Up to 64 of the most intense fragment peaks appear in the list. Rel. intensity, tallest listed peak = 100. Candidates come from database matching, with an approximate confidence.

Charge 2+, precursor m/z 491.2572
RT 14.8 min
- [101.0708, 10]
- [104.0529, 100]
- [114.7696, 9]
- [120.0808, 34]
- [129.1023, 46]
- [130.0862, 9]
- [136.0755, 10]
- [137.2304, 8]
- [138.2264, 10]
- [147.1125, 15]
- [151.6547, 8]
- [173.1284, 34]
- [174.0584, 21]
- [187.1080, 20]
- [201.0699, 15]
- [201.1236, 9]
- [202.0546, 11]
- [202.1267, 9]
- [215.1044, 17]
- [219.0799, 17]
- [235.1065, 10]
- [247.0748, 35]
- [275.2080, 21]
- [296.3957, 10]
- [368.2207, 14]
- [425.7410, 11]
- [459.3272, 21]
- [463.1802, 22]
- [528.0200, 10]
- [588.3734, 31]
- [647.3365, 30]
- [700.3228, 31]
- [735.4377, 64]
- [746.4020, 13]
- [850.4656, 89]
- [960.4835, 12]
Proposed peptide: MDFEAIKK - near certain, 99%
Precursor mass error: -0.3 ppm; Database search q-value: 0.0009; Taxon: Eubacterium maltosivorans; Observed mass: 980.500 Da
Assignments: 104.0529 (M immonium) | 120.0808 (F immonium) | 129.1023 (y1-H2O+) | 130.0862 (y1-NH3+) | 147.1125 (y1+) | 219.0799 (a2+) | 247.0748 (b2+) | 275.2080 (y2+) | 368.2207 (y6++) | 425.7410 (y7++) | 459.3272 (y4+) | 463.1802 (internal DFEA) | 588.3734 (y5+) | 735.4377 (y6+) | 850.4656 (y7+)

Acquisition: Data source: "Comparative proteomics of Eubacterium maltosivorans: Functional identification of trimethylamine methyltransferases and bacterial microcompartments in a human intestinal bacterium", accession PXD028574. Sample organism: Eubacterium maltosivorans. Sample details: material: cells; medium: basal medium with 2.5 g/L peptone and 2.5 g/L yeast extract; treatment: carnitine; dose: 20 mM; time: late exponential phase. The proteins had been digested by trypsin. Setup: Orbitrap Exploris 480, HCD.